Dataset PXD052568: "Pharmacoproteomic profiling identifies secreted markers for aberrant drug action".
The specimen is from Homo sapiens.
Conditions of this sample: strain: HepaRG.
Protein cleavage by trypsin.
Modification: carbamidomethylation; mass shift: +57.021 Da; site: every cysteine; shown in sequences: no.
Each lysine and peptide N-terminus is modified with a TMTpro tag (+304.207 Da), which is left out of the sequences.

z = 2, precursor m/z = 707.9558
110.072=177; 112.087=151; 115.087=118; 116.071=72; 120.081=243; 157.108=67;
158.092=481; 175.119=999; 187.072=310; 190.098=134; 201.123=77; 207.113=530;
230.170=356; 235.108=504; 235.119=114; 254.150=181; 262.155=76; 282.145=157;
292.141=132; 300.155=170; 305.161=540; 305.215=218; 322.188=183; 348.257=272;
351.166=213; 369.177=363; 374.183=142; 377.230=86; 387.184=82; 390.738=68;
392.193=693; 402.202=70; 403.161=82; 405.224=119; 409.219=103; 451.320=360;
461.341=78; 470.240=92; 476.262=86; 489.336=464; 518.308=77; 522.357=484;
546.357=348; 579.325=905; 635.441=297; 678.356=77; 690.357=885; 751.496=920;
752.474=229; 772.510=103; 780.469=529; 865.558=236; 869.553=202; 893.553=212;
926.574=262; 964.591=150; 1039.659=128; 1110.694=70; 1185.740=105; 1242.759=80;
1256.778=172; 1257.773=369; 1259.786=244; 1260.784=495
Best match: AIGPHLAK (confidence 99%)
Precursor mass error: +1.2 ppm
Cleavages seen: 6 of 7
Protein match: Periplakin (PPL, O60437)
Residues: 177-184
Neutral mass: 1413.897 Da
Residues the ladder does not order: P4-H5
Fragment matches:
110.072=177 "immonium H"; 112.087=151 "?"; 115.087=118 "?"; 116.071=72 "?"; 120.081=243 "?"; 157.108=67 "?";
158.092=481 "?"; 175.119=999 "?"; 187.072=310 "?"; 190.098=134 "?"; 201.123=77 "?"; 207.113=530 "?";
230.170=356 "?"; 235.108=504 "?"; 235.119=114 "?"; 254.150=181 "?"; 262.155=76 "?"; 282.145=157 "?";
292.141=132 "internal GPH"; 300.155=170 "?"; 305.161=540 "?"; 305.215=218 "whole tag"; 322.188=183 "internal HLA"; 348.257=272 "a_1";
351.166=213 "?"; 369.177=363 "?"; 374.183=142 "?"; 377.230=86 "?"; 387.184=82 "?"; 390.738=68 "b_5++";
392.193=693 "?"; 402.202=70 "?"; 403.161=82 "?"; 405.224=119 "internal IGPH"; 409.219=103 "?"; 451.320=360 "y_1";
461.341=78 "a_2"; 470.240=92 "?"; 476.262=86 "?"; 489.336=464 "b_2"; 518.308=77 "?"; 522.357=484 "y_2";
546.357=348 "b_3"; 579.325=905 "?"; 635.441=297 "y_3"; 678.356=77 "?"; 690.357=885 "?"; 751.496=920 "?";
752.474=229 "a_5"; 772.510=103 "?"; 780.469=529 "b_5"; 865.558=236 "a_6"; 869.553=202 "y_5"; 893.553=212 "b_6";
926.574=262 "y_6"; 964.591=150 "b_7"; 1039.659=128 "y_7"; 1110.694=70 "?"; 1185.740=105 "?"; 1242.759=80 "?";
1256.778=172 "?"; 1257.773=369 "?"; 1259.786=244 "?"; 1260.784=495 "?"